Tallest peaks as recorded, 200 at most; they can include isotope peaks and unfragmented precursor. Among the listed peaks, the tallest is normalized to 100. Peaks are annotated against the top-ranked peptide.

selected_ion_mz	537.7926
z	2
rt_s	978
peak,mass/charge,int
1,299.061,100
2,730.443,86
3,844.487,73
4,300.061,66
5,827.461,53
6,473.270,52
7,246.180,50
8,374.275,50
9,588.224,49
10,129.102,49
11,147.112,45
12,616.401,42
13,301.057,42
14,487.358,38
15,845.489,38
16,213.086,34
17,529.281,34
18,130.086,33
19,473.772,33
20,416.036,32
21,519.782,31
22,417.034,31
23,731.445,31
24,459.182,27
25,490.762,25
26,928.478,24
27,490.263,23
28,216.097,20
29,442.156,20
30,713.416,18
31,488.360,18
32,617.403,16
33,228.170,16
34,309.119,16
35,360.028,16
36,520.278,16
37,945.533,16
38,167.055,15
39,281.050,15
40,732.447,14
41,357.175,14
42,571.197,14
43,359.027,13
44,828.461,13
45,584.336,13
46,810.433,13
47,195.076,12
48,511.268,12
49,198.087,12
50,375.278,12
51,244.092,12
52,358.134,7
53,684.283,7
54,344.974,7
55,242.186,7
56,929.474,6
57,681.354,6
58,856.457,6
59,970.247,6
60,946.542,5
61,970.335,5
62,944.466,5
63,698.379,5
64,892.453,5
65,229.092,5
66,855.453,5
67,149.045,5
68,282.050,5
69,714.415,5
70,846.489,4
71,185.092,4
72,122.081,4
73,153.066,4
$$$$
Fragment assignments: 147.11 y1 +K; 246.18 y2 +V; 374.28 y3 +K; 487.36 y4 +I; 616.40 y5 +E; 730.44 y6 +N; 844.49 y7 +N; 945.53 y8 +T; 473.27 y8²⁺; 459.18 b4; 588.22 b5 +E; 928.48 b8 +IKV; 129.10 y1-H2O; 130.09 y1-NH3; 228.17 y2-H2O; 713.42 y6-NH3; 827.46 y7-NH3; 213.09 b2-H2O; 442.16 b4-NH3; 571.20 b5-NH3; 684.28 b6-NH3; 529.28 precursor-NH3²⁺; 198.09 int(TN-H2O); 216.10 int(TN); 229.09 int(NN); 242.19 int(IK); 244.09 int(NE); 357.18 int(NEI); 358.13 int(NNE); 375.28 y3 M+1; 473.77 y8²⁺ M+1; 488.36 y4 M+1; 617.40 y5 M+1; 714.42 y6-NH3 M+1; 731.45 y6 M+1; 732.45 y6 M+2; 828.46 y7-NH3 M+1; 845.49 y7 M+1; 846.49 y7 M+2; 929.47 b8 M+1; 946.54 y8 M+1
Matches:
  [+42.0106]-STNNEIKVK (almost certain)
Modifications: acetylation on the N-terminus
Precursor error: -1.0 ppm
Matched intensity: 66%
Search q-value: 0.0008
Protein match: non-specific serine/threonine protein kinase (SS50377_12673, V6LR92)
Protein's organism: Spironucleus salmonicida

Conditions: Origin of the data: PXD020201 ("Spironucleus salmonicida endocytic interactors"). Taxonomy: Spironucleus salmonicida. Sample details: extract: native anti-HA co-immunoprecipitation eluate. Peptides were produced with trypsin as the protease. The instrument used was Orbitrap Fusion Lumos.